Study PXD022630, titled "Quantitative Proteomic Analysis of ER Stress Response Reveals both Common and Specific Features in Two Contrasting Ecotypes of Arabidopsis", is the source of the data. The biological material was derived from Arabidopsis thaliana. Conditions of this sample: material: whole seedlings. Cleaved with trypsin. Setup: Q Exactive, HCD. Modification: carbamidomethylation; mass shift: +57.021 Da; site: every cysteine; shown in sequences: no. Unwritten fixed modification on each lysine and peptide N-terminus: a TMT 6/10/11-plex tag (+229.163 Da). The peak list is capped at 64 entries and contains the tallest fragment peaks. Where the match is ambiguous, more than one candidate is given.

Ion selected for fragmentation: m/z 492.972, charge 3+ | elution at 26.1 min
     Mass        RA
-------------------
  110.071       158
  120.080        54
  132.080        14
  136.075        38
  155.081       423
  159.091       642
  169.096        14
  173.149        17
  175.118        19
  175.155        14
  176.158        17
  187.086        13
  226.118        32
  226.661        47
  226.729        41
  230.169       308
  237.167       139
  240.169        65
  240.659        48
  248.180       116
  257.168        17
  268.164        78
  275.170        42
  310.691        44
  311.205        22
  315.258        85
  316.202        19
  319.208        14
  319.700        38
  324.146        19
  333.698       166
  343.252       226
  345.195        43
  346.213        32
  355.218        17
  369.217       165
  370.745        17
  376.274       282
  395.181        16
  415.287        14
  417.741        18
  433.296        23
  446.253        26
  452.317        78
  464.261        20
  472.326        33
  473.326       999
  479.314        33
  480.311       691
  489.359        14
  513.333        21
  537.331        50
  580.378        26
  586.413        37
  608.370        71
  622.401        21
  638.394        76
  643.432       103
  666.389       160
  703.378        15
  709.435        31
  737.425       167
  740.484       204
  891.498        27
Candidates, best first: {"IHWAPGLPK": "secure, 99%"}
Mods: only the fixed ones
Chemical formula: C66[13C]8H115N15[15N]2O14
Theoretical neutral mass: 1475.9018 Da
Explained intensity: 83%
Backbone bonds with an ion: 8 of 8
Observed mass: 1475.894 Da
Fragment annotation: y1 = 376.274, y2 = 473.326, y2++ = 237.167, y3 = 586.413, y4 = 643.432, y5 = 740.484, y5++ = 370.745, b1 = 343.252, b2 = 480.311, b2++ = 240.659, b3 = 666.389, b3++ = 333.698, b4 = 737.425, b4++ = 369.217, b5++ = 417.741, b6 = 891.498, b6++ = 446.253, a1 = 315.258, a2 = 452.317, a3 = 638.394, a4 = 709.435, internal PG = 155.081, internal AP = 169.096, internal APG = 226.118, internal PGL = 268.164, internal HW = 324.146, internal HWA = 395.181, Imm-H = 110.071, Imm-W = 159.091, intact tag = 230.169